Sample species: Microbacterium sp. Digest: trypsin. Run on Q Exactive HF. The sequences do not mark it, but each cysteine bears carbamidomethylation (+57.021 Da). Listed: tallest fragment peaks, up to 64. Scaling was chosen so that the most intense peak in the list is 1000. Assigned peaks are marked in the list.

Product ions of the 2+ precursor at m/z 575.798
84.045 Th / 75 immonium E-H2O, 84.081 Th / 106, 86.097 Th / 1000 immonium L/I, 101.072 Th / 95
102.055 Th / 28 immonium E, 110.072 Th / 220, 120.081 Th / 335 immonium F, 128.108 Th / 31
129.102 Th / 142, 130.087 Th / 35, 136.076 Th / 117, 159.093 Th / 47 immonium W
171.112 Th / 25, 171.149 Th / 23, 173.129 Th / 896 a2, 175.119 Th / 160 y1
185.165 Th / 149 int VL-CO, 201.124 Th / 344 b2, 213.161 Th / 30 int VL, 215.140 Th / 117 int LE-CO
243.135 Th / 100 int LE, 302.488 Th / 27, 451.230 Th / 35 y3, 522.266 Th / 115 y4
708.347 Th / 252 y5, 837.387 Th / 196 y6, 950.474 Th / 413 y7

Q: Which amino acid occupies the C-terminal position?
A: Arginine (R)

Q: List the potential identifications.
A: TVLEWAFER
P(correct): 99%